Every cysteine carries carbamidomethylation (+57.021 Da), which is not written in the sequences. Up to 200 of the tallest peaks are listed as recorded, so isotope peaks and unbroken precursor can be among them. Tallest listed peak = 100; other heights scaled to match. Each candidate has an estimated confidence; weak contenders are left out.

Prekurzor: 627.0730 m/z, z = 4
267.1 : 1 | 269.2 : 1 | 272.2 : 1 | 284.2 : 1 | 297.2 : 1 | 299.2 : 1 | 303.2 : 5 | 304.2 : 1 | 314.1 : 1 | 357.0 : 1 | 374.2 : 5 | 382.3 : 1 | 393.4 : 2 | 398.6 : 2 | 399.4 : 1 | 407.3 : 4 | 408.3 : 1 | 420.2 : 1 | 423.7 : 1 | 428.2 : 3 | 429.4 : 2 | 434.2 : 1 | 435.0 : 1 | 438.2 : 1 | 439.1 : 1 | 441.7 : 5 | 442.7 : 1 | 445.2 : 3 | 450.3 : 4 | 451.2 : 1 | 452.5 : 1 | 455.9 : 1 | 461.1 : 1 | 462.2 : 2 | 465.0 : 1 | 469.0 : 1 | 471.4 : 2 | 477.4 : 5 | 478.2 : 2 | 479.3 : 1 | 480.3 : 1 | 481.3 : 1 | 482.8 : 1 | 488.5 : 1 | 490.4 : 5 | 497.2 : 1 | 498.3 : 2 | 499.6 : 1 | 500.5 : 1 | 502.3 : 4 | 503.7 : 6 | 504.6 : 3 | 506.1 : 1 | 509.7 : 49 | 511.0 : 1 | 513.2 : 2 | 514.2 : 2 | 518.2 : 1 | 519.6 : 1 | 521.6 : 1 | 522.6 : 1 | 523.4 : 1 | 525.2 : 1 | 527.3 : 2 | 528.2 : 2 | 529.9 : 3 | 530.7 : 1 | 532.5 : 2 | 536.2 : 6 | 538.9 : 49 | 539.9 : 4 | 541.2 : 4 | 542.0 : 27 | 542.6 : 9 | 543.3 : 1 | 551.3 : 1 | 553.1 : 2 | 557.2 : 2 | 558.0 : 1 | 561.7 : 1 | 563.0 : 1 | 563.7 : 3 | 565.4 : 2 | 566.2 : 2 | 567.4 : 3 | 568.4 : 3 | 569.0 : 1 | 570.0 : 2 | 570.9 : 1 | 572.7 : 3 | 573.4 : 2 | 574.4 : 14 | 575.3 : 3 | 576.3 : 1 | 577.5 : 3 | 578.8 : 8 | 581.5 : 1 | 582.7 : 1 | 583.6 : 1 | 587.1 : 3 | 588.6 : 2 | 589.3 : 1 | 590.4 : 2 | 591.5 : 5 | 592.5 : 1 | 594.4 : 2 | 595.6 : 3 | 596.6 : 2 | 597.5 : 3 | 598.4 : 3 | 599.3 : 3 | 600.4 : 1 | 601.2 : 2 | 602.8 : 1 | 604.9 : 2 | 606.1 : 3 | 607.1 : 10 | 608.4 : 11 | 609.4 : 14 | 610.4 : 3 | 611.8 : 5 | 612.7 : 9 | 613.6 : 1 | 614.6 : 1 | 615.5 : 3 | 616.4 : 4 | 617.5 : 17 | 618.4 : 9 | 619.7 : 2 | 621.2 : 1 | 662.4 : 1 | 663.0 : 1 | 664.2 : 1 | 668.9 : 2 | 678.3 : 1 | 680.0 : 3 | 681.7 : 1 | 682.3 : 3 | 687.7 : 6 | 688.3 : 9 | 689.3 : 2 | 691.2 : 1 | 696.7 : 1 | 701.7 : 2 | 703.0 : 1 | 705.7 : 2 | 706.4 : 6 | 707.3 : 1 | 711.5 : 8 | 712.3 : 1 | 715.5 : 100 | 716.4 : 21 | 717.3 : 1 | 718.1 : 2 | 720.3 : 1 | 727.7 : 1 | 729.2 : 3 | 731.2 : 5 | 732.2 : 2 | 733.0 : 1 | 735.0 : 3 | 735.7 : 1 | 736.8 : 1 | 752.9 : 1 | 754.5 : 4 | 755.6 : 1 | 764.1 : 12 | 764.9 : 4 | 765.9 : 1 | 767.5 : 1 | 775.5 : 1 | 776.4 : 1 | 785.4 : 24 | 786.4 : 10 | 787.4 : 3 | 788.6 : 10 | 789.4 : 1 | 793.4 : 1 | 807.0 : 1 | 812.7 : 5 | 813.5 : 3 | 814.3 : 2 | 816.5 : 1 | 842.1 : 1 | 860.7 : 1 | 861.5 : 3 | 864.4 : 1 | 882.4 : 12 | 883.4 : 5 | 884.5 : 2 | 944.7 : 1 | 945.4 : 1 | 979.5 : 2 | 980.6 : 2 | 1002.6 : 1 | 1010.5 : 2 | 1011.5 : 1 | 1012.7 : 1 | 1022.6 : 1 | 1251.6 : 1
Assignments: 303.2 (y3 +GAR) | 374.2 (y4 +A) | 445.2 (y5 +A) | 502.3 (y6 +G) | 617.5 (y7 +D) | 688.3 (y8 +A) | 785.4 (y9 +P) | 882.4 (y10 +P) | 538.9 (y12++ +PP) | 788.6 (y26+++) | 680.0 (b15++) | 715.5 (b16++ +A) | 764.1 (b17++ +P) | 509.7 (b17+++) | 542.0 (b18+++ +P) | 599.3 (y7-H2O) | 574.4 (y13++ or b19+++) | 600.4 (y7-H2O iso1) | 618.4 (y7 iso1) | 689.3 (y8 iso1) | 786.4 (y9 iso1) | 883.4 (y10 iso1)
ID: AATAPHQGAATRPGAAPPPPADGAAGAR (almost certain, 99%)
Theoretical neutral mass: 2504.2633 Da
Error: -0.1 ppm
Bond coverage: 12 of 27
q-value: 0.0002
Protein match: Uncharacterized protein (CHLRE_11g467719v5, A0A2K3D7T2)
Location: 80-107
Species: Chlamydomonas reinhardtii
Observed mass: 2504.263 Da
Order not fixed by the main ion series: T3-A15, G26-R28

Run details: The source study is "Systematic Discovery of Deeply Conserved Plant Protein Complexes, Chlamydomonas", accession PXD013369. Sample organism: Chlamydomonas reinhardtii. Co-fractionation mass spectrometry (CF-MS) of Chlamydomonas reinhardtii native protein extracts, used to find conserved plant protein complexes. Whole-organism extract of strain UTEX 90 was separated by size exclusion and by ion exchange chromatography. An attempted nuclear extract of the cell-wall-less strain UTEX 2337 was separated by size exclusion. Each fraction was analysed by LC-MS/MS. The proteins underwent trypsin digestion. Expect fragment mass errors of up to 0.5 m/z.